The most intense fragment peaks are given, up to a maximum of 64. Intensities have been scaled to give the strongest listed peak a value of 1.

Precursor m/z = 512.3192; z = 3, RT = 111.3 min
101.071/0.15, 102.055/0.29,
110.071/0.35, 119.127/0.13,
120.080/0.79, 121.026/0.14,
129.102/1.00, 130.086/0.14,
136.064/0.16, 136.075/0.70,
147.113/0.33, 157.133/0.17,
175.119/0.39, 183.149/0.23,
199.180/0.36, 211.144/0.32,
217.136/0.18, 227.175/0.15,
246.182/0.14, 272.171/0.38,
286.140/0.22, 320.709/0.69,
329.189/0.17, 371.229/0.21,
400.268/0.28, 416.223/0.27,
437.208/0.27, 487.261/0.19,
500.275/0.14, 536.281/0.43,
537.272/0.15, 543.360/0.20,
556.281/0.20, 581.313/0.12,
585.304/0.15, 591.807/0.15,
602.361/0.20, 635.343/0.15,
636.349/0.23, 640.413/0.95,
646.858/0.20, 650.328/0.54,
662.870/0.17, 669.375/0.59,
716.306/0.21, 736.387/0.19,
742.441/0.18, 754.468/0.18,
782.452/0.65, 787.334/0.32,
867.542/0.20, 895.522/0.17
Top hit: NRIGDLILPIAAIR
Chance of being right: 0.90
Other possibilities: -
Modified residues: none; Calculated mass: 1533.9355 Da; Precursor error: +0.2 ppm; Matched intensity: 27%; Bonds covered: 6 of 13; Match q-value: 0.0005; Order not shown by the fragments: N1-D5, I10-I13
Peak assignments:
175.119	y1
286.140	internal-IGD
320.709	y6++
543.360	y5
556.281	b5
640.413	y6
669.375	b6
782.452	b7
867.542	a8
895.522	b8

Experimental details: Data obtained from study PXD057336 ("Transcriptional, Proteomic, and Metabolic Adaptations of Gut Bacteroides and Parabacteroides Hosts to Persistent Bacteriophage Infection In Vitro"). Enzyme: trypsin. Spectra from Orbitrap Exploris 480, fragmentation method HCD.